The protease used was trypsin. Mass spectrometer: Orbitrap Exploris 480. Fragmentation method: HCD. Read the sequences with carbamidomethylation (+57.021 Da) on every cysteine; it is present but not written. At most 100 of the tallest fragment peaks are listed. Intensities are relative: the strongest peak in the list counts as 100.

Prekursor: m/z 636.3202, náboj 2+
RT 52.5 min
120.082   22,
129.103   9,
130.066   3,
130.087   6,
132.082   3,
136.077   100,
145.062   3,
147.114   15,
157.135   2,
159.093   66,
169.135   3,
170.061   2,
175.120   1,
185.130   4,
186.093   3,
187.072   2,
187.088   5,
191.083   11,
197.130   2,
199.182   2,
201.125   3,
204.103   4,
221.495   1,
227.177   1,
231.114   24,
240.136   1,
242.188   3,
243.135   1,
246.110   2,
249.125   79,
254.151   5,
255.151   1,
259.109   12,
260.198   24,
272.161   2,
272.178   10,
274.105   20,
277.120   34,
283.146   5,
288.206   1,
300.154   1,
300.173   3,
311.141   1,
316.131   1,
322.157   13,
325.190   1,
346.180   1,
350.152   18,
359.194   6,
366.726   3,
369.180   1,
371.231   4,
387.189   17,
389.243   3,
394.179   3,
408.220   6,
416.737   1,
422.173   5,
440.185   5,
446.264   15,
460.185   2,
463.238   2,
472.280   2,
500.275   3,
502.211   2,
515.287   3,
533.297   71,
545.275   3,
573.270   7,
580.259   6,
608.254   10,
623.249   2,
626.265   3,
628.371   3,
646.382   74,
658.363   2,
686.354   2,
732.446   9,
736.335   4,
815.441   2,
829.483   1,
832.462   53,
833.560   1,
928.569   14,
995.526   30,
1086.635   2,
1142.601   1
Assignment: EFYWISGEIK
Estimated confidence: high, 99%
Alternatives: nothing close
PTMs: none
Elemental formula: C62H86N12O17
Precursor mass error: +1.9 ppm
Intensity explained: 82%
Bonds covered: 9 of 9
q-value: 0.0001
Residues whose order the peaks leave open: none
Annotated peaks: Imm-F at 120.08; y1-H2O at 129.10; y1-NH3 at 130.09; Imm-Y at 136.08; SG internal at 145.06; y1 at 147.11; Imm-W at 159.09; GE internal at 187.07; IS internal at 201.13; y2-H2O at 242.19; EI internal at 243.14; a2 at 249.13; b2-H2O at 259.11; y2 at 260.20; WI-CO internal at 272.18; SGE internal at 274.11; b2 at 277.12; FY-CO internal at 283.15; WI internal at 300.17; FY internal at 311.14; YW-CO internal at 322.16; YW internal at 350.15; y3-H2O at 371.23; ISGE internal at 387.19; y3 at 389.24; y7-NH3 2+ at 408.22; y7 2+ at 416.74; b3-H2O at 422.17; b3 at 440.19; y4 at 446.26; YWI internal at 463.24; y5-H2O at 515.29; y5 at 533.30; b4-H2O at 608.25; b4 at 626.27; y6-H2O at 628.37; y6 at 646.38; y7-NH3 at 815.44; y7 at 832.46; y8 at 995.53; y9 at 1142.60